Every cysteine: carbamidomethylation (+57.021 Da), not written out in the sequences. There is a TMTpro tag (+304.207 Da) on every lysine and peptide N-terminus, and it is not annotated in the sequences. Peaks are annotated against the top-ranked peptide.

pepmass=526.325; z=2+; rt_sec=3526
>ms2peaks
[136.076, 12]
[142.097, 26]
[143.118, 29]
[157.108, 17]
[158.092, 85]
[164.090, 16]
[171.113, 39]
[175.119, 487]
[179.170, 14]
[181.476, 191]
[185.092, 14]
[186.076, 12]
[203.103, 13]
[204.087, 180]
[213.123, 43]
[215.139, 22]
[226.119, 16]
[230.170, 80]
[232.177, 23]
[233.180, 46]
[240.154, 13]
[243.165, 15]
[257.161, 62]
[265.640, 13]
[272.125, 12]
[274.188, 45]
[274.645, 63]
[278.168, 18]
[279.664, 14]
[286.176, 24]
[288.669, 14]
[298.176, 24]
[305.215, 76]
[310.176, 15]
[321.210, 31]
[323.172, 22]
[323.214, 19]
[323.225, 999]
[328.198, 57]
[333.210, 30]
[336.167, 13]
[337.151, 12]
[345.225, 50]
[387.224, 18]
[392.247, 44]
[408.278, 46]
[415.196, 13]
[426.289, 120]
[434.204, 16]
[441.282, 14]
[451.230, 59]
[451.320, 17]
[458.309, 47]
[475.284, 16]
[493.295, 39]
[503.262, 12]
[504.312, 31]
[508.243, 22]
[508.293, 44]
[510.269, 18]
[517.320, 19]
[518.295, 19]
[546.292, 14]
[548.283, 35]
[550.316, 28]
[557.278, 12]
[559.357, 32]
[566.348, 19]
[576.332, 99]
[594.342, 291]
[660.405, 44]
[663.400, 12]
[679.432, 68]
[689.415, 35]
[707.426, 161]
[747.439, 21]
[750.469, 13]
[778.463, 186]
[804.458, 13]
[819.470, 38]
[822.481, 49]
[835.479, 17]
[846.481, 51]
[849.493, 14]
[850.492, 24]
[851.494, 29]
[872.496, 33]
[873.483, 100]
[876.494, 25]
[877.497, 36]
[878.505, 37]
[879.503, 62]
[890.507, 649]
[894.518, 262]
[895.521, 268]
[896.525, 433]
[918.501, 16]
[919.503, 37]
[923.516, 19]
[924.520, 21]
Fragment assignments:
157.11,y1-H2O
158.09,y1-NH3
175.12,y1
257.16,y2-NH3
274.19,y2
286.18,int TIA
305.22,tag ion
328.20,y3-NH3
345.23,y3
387.22,int TTIA
392.25,b1
441.28,y4-NH3
458.31,y4
475.28,b2-H2O
493.30,b2
517.32,parent-H2O 2+
559.36,y5
566.35,a3
576.33,b3-H2O
594.34,b3
660.41,y6
679.43,a4
689.42,b4-H2O
707.43,b4
750.47,a5
778.46,b5
Candidate sequences:
* STTIAVR	almost certain
Mods: only the fixed ones
Elemental formula: C39[13C]7H83N11[15N]2O14
Explained intensity: 30%

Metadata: The study's record names Homo sapiens and Mus musculus. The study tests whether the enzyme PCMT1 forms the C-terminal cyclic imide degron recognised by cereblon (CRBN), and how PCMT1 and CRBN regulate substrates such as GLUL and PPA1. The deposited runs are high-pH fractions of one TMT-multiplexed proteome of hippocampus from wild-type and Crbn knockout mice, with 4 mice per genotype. Sample details: run type: fraction series; material: hippocampus; tmt channels: wild type and Crbn knockout mice (4 each); fraction: 7. Peptides were produced with trypsin as the protease. Tandem mass spectra were obtained on Orbitrap Eclipse by means of HCD fragmentation.